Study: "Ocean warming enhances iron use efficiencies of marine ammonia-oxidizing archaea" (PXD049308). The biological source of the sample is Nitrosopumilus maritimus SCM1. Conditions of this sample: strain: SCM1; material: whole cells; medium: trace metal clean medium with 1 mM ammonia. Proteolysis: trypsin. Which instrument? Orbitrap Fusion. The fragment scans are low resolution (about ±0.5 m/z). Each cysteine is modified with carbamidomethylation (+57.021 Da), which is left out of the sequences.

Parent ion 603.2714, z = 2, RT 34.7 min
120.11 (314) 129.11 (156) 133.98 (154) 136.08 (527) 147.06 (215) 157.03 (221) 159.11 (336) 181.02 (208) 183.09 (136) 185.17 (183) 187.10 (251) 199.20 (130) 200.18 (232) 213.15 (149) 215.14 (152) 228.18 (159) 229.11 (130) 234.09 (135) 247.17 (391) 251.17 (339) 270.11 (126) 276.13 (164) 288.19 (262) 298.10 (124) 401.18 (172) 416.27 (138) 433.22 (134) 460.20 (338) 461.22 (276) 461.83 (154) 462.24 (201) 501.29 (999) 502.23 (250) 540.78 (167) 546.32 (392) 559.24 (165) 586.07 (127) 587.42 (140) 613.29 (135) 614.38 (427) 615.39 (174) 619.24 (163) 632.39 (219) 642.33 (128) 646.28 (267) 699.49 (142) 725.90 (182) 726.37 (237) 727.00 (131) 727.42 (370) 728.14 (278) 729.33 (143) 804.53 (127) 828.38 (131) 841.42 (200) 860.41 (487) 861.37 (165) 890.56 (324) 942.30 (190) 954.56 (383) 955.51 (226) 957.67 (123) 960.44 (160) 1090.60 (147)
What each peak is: 133.98 y1 +D | 247.17 y2 +L | 215.14 b2 +LT | 401.18 b3 +W | 860.41 b7 | 613.29 b5-NH3 | 727.42 b6-H2O | 187.10 a2 | 159.11 imm(W) | 861.37 b7 iso1
Call: LTWNDDDVLD
Est. probability: 0.99
Competing matches: -
PTMs: none
Molecular formula: C52H76N12O21
Error: +2.9 ppm
Intensity explained: 18%
Backbone bonds with an ion: 5 of 9
Source protein: Uncharacterized protein (Nmar_0750, A9A4F7)
Protein positions: 67-76
Observed mass: 1204.528 Da
Stretches of unproven order: L1-T2, N4-D7